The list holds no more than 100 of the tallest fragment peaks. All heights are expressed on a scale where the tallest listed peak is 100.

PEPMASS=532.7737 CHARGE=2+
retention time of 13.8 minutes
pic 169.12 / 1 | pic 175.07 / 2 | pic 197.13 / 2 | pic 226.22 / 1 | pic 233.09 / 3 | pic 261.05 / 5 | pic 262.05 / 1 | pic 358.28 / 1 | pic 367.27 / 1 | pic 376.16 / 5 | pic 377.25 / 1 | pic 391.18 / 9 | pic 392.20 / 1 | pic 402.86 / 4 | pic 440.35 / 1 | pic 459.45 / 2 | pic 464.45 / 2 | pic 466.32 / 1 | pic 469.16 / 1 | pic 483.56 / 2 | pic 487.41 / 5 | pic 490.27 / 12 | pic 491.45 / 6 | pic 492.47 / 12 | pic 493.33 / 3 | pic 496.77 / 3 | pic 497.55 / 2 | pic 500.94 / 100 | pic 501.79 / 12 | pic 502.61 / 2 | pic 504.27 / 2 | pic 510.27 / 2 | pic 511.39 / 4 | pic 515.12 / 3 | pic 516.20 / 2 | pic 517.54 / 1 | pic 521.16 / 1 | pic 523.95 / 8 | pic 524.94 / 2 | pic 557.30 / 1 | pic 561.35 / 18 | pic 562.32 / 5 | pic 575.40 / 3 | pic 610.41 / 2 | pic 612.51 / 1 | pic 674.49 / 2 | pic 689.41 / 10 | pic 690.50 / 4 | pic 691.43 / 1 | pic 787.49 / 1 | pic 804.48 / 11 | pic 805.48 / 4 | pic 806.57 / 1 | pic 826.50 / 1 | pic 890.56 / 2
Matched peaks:
- y3, 391.18
- y4, 490.27
- y5, 561.35
- y6, 689.41
- y7, 804.48
- y7(2+), 402.86
- b2, 261.05
- b3, 376.16
- b5, 575.40
- b6, 674.49
- b8, 890.56
- a2, 233.09
- prec-H2O(2+), 523.95
- b3 isotope, 377.25
- y3 isotope, 392.20
- y5 isotope, 562.32
- y6 isotope, 690.50
- y7 isotope, 805.48
Best match: M[Oxidation]LDKAVSER
ID confidence: 99%
Could also be: nothing close
Mods: oxidation on M1; Formula: C43H77N13O16S; Monoisotopic mass: 1063.5332 Da; Error: -0.3 ppm; From protein: Histone acetyltransferase p300 (EP300, Q09472); Precursor neutral mass: 1063.533 Da

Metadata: Cleaved with trypsin. The instrument was LTQ Orbitrap Elite, and the fragmentation method was CID. Expect fragment mass errors of up to 0.5 m/z.